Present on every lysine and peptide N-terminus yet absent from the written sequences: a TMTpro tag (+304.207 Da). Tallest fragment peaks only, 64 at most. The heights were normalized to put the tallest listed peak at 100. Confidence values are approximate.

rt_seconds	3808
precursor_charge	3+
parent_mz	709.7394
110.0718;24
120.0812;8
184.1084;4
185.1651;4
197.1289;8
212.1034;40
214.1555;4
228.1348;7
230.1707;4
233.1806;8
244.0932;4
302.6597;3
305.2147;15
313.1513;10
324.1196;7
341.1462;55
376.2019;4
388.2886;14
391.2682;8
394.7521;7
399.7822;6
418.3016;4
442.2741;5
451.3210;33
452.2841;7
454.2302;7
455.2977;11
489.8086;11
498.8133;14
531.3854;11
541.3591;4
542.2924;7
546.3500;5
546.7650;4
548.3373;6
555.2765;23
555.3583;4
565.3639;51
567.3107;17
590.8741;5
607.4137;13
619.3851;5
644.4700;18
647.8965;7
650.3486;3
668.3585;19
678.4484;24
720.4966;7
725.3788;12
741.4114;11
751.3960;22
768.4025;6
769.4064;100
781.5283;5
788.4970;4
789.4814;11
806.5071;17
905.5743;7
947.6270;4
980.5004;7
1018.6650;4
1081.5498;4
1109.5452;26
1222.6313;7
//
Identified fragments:
ion	m/z
imm F	120.08
int. PN-CO	184.11
int. PN	212.10
int. VQ	228.13
int. NE	244.09
cleaved tag	305.21
int. TPN	313.15
int. PNE	341.15
y1	451.32
b1	452.28
int. PNEL	454.23
y2-NH3	548.34
y2	565.36
b2	567.31
b3-H2O	650.35
b3	668.36
y3	678.45
a4	741.41
b4-H2O	751.40
b4	769.41
y4-H2O	788.50
y4-NH3	789.48
y4	806.51
y5	905.57
b6	980.50
y6	1018.67
a7	1081.55
b7	1109.55
b8	1222.63
Peptide: FDTTPNELVQLNK
Probability: 0.99
Mods: only the fixed ones
Chemical formula: C83[13C]14H157N19[15N]4O29
Theoretical neutral mass: 2126.1869 Da
Precursor mass error: +4.5 ppm
Bonds covered: 11 of 12
Observed mass: 2126.196 Da
Looks chimeric with: LLIHQSLAGGIIGVK, 3+, precursor 709.79. Ions: b2 531.39, y3 607.41, b3 644.47, y4 720.50, b4 781.53, y7 947.63

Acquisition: organism=Mus musculus. Conditions of this sample: material: whole brain. Proteolytic enzyme: trypsin. Run on Q Exactive HF-X, fragmented with HCD.